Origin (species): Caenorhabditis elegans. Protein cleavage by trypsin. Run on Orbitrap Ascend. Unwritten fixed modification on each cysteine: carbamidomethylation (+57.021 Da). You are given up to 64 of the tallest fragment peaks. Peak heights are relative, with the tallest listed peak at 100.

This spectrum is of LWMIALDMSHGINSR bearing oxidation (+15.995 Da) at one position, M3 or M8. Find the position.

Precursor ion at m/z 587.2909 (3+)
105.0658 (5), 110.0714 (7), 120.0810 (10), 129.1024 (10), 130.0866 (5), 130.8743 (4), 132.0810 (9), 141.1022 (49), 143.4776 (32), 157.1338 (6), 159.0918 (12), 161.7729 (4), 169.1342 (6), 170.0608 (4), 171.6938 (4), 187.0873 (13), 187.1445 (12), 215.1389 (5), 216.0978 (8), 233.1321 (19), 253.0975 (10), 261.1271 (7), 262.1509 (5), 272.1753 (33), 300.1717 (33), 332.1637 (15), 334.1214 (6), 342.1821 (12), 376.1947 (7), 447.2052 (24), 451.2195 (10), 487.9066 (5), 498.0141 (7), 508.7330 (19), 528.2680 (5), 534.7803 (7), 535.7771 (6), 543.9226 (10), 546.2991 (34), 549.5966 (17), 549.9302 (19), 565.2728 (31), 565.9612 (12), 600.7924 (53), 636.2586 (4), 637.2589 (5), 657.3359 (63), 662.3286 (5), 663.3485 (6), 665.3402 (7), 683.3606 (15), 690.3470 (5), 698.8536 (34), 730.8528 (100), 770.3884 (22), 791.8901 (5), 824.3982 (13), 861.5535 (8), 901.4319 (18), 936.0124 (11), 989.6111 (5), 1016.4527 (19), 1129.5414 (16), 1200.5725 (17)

The modification is located at M3, i.e. LWM(ox)IALDMSHGINSR. Judged by y10++ at 565.2728, y11++ at 600.7924 and y12++ at 657.3359, the fit is to M3 and not to M8.

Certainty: 0.99
Fragment assignments: [(262.1509, "y2"), (376.1947, "y3"), (546.2991, "y5"), (683.3606, "y6"), (342.1821, "y6++"), (770.3884, "y7"), (901.4319, "y8"), (451.2195, "y8++"), (1016.4527, "y9"), (508.7330, "y9++"), (1129.5414, "y10"), (565.2728, "y10++"), (1200.5725, "y11"), (600.7924, "y11++"), (657.3359, "y12++"), (730.8528, "y13++"), (549.5966, "y14+++"), (300.1717, "b2"), (447.2052, "b3"), (665.3402, "y6-H2O"), (698.8536, "y13-CH4SO++"), (272.1753, "a2"), (565.9612, "prec-CH4SO+++"), (233.1321, "internal M(ox)I-CO"), (261.1271, "internal M(ox)I"), (332.1637, "internal M(ox)IA"), (334.1214, "internal WM(ox)"), (110.0714, "H immonium"), (159.0918, "W immonium"), (549.9302, "y14+++ 13C")]